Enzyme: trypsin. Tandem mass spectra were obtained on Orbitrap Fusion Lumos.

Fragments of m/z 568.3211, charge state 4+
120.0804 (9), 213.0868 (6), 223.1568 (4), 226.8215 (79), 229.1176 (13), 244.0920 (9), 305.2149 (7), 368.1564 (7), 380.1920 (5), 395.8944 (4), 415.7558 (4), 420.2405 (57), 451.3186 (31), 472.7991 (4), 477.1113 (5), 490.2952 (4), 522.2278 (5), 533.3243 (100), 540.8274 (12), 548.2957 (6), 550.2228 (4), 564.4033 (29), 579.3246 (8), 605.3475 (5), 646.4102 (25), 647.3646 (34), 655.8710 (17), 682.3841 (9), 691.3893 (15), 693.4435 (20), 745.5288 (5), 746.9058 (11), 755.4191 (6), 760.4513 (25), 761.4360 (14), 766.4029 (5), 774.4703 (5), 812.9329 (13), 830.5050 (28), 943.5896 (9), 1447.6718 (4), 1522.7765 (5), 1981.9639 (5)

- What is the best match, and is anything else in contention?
  (+304.21)-N(+0.98)LLDQATEHLHELK(+304.21) [0.99]

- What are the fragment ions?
  533.3243 -> b2, 420.2405 -> b1, 647.3646 -> y8-NH3++, 451.3186 -> y1, 564.4033 -> y2, 830.5050 -> y4, 646.4102 -> b3, 693.4435 -> y3, 655.8710 -> y8++, 691.3893 -> y9++, 761.4360 -> b4, 229.1176 -> int(LD), 812.9329 -> y11++, 540.8274 -> y6++, 746.9058 -> y10-NH3++, 244.0920 -> int(DQ), 943.5896 -> y5, 682.3841 -> y9-H2O++, 305.2149 -> intact tag, 368.1564 -> int(TEH), 755.4191 -> y10++, 605.3475 -> y7++, 380.1920 -> int(EHL), 415.7558 -> y4++

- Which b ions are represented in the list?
  b1, b2, b3 and b4.

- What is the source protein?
  Restriction endonuclease type I HsdR N-terminal domain-containing protein (Bd2673, Q6MJU5), residues 13 to 26.

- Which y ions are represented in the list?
  y1, y2, y3, y4, y5, y6, y7, y8, y9, y10 and y11.